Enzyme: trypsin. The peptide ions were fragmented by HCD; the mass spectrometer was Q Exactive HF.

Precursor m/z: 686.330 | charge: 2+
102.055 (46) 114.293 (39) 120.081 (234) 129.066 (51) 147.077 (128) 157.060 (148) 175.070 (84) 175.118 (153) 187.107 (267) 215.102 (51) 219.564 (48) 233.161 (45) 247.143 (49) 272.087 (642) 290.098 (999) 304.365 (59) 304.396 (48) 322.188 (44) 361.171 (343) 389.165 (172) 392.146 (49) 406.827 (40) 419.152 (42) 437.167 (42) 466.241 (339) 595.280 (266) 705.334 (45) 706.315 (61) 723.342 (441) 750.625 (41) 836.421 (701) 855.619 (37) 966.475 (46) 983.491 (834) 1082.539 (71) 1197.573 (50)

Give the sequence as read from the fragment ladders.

The precursor at m/z 686.330, charge 2+, has a neutral mass of 1370.645 Da.

y ladder, starting at 19.018 for water plus a proton, read from the C-terminus:
y1 175.118: +156.100 = R
y2 322.188: +147.070 = F
y4 466.241: +144.053 = a gap that could be G + S
y5 595.280: +129.039 = E
y6 723.342: +128.062 = Q
y7 836.421: +113.079 = L/I
y8 983.491: +147.070 = F
Last y ion to MH+: 388.16 = a gap of unknown composition

b series, N-terminal residue first, counted from a proton (1.007):
b2 175.070: +174.063 = a gap that could be A + C, or S + S
b3 290.098: +115.028 = D
b4 389.165: +99.067 = V

Partial sequence: <174.063>DVFLQE<144.053>FR. I and L are not distinguished.

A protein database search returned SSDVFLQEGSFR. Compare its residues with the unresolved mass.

174.063 = SS (calculated 174.064)
144.053 = GS (calculated 144.053)
Peptide mass: 1370.647 Da (calculated).

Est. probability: 99%
Fragment matches: 102.055 [E immonium]; 120.081 [F immonium]; 147.077 [a2]; 157.060 [b2-H2O]; 175.070 [b2]; 175.118 [y1]; 187.107 [internal-DV-CO]; 215.102 [internal-DV]; 247.143 [internal-VF]; 272.087 [b3-H2O]; 290.098 [b3]; 322.188 [y2]; 361.171 [a4]; 389.165 [b4]; 466.241 [y4]; 595.280 [y5]; 705.334 [y6-H2O]; 706.315 [y6-NH3]; 723.342 [y6]; 836.421 [y7]; 983.491 [y8]